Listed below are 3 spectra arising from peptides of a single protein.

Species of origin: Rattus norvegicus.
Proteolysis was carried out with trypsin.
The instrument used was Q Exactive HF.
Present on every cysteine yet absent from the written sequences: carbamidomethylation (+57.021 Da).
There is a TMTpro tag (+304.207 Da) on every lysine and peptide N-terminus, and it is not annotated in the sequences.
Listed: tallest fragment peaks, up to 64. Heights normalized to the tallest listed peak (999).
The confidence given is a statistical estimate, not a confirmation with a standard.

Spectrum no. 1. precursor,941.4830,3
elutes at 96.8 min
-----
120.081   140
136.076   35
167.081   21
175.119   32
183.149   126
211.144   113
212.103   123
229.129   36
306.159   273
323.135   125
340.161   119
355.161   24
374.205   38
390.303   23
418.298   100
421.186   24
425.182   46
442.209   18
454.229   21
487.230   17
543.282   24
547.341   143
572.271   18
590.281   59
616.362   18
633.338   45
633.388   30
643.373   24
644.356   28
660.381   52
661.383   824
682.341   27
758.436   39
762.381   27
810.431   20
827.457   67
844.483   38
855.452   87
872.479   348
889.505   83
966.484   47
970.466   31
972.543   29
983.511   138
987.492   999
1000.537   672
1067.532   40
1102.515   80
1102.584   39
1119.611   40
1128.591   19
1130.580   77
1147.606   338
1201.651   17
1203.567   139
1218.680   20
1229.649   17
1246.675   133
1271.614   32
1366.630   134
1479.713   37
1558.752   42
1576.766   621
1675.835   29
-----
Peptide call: IENPNQFVPLYTDPQEVLDMR
Match confidence: high
Peaks accounted for: 987.492 (y8), 661.383 (b3), 1000.537 (b6), 1576.766 (y13), 872.479 (b5), 1147.606 (b7), 306.159 (y2), 547.341 (b2), 120.081 (imm(F)), 1203.567 (y10), 983.511 (b6-NH3), 1366.630 (y11), 1246.675 (b8), 183.149 (internal PL-CO), 212.103 (internal NP), 340.161 (internal PNQ), 211.144 (internal PL), 418.298 (b1), 855.452 (b5-NH3), 1102.515 (y9), 1130.580 (b7-NH3), 590.281 (internal PLYTD), 633.338 (y5), 1558.752 (y13-H2O), 1119.611 (a7), 758.436 (b4), 844.483 (a5), 374.205 (internal PLY), 1479.713 (y12), 136.076 (imm(Y)), 175.119 (y1), 970.466 (y8-NH3), 633.388 (a3), 972.543 (a6), 1675.835 (y14), 644.356 (b3-NH3), 682.341 (internal PQEVLD), 762.381 (y6), 643.373 (b3-H2O), 421.186 (y3), 355.161 (internal PQE), 390.303 (a1), 454.229 (internal PQEV), 1218.680 (a8), 487.230 (internal PNQF), 1229.649 (b8-NH3)

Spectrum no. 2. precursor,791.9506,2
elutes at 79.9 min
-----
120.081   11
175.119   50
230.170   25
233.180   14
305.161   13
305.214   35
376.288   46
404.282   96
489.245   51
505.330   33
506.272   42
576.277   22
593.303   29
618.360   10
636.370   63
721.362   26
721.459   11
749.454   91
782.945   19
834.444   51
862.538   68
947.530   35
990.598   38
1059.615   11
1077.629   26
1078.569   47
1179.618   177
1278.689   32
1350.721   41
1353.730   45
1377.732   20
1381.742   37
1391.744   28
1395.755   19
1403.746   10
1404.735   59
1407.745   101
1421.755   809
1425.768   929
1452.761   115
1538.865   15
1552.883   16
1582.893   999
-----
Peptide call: VTMILQSPSFR
Match confidence: high
Peaks accounted for: 1582.893 (precursor), 1179.618 (y10), 404.282 (b1), 749.454 (b4), 862.538 (b5), 636.370 (b3), 834.444 (y7), 489.245 (y4-NH3), 175.119 (y1), 1078.569 (y9), 376.288 (a1), 506.272 (y4), 990.598 (b6), 305.214 (cleaved tag), 947.530 (y8), 505.330 (b2), 593.303 (y5), 1391.744 (b10-NH3), 721.362 (y6), 1077.629 (b7), 576.277 (y5-NH3), 782.945 (precursor-H2O 2+), 305.161 (y2-NH3), 120.081 (imm(F)), 1059.615 (b7-H2O), 721.459 (a4), 618.360 (b3-H2O)

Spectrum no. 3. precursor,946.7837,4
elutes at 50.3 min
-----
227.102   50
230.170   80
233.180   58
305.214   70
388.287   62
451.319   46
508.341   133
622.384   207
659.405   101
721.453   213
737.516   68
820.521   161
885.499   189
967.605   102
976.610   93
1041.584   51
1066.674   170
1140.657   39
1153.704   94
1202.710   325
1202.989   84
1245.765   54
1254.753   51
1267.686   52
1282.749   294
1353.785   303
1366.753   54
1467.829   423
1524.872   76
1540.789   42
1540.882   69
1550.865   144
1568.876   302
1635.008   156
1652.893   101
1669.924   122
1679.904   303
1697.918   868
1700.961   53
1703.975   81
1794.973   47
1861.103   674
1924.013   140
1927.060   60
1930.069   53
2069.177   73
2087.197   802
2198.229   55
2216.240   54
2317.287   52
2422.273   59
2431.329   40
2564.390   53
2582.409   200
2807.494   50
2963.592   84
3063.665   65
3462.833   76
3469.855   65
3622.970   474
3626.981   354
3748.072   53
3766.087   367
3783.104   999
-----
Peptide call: KTEVSEANTEPEPEKPEGVVVNGK
Match confidence: high
Peaks accounted for: 1697.918 (b10), 2087.197 (y14), 1861.103 (y12), 1467.829 (b8), 1202.710 (y9), 1353.785 (b7), 1679.904 (b10-H2O), 1568.876 (b9), 1282.749 (b6), 721.453 (y4), 622.384 (y3), 2582.409 (b15), 885.499 (internal PEPEK), 1066.674 (b4), 820.521 (y5), 1635.008 (y10), 1550.865 (b9-H2O), 1924.013 (b12), 508.341 (y2), 1669.924 (a10), 967.605 (b3), 659.405 (internal PEK), 1153.704 (b5), 976.610 (y7), 2069.177 (y14-H2O), 305.214 (cleaved tag), 1540.882 (a9), 737.516 (b1), 3063.665 (b20), 2198.229 (y15-H2O), 2216.240 (y15), 2564.390 (b15-H2O), 2317.287 (y16), 1254.753 (a6), 227.102 (internal EP), 1794.973 (b11), 451.319 (y1), 2431.329 (y17)

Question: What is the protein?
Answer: Beta-adducin (Add2, Q05764).

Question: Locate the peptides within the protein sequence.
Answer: VTMILQSPSFR (54-64), IENPNQFVPLYTDPQEVLDMR (479-499), KTEVSEANTEPEPEKPEGVVVNGK (628-651).

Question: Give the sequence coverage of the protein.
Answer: The sequence coverage is 56 of 725 residues, equal to 8%.